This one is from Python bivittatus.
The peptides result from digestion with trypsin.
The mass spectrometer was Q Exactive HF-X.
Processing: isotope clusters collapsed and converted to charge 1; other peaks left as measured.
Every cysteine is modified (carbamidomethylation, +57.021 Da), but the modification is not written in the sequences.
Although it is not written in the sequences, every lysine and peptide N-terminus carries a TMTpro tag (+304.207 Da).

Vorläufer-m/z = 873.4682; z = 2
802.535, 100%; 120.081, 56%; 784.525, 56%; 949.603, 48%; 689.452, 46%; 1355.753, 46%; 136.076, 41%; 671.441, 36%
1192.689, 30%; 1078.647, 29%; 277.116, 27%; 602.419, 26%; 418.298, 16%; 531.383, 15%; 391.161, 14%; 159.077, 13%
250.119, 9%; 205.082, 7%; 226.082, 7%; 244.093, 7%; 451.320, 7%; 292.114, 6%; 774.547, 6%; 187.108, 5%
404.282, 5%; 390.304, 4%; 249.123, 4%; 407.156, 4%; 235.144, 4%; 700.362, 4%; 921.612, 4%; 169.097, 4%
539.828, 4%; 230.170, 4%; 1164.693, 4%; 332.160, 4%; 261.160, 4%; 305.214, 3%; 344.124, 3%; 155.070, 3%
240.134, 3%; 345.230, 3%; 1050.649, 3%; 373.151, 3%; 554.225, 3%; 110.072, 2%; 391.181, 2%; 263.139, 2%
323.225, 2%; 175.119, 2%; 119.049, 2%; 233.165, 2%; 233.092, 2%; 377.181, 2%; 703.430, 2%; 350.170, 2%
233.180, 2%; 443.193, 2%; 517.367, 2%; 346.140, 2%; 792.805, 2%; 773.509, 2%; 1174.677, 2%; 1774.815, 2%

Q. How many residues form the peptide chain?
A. 13 amino acid residues.

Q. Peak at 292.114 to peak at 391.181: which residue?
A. Observed 99.067, residue mass 99.068, matched to valine (V).

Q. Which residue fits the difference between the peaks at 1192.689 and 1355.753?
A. They sit 163.064 apart, and that matches tyrosine (Y) (residue mass 163.063).

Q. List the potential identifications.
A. LLASLFENYVSAD, probability 99%

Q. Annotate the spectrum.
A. imm. F = 120.081, imm. Y = 136.076, int(AS) = 159.077, int(VS-H2O) = 169.097, int(VS) = 187.108, y2 = 205.082, int(EN-H2O) = 226.082, int(LF-CO) = 233.165, int(YV-CO) = 235.144, int(EN) = 244.093, int(FE-CO) = 249.123, int(LF) = 261.160, int(YV) = 263.139, int(FE) = 277.116, y3 = 292.114, whole tag = 305.214, int(YVS-H2O) = 332.160, int(YVS) = 350.170, int(FEN-H2O) = 373.151, int(NYV) = 377.181, a1 = 390.304, int(FEN) = 391.161, y4 = 391.181, int(ENY) = 407.156, b1 = 418.298, b2 = 531.383, int(FENY) = 554.225, b3 = 602.419, b4-H2O = 671.441, b4 = 689.452, b5-H2O = 784.525, b5 = 802.535, a6 = 921.612, b6 = 949.603, a7 = 1050.649, b7 = 1078.647, a8 = 1164.693, b8-H2O = 1174.677, b8 = 1192.689, b9 = 1355.753

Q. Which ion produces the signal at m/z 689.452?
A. The peak at m/z 689.452 is b4: the first 4 residues (LLAS), charge 1+.

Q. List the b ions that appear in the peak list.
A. b1, b2, b3, b4, b5, b6, b7, b8 and b9.

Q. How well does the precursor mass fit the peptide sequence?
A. Taking 873.4677 as the calculated m/z, the error equals +0.6 ppm.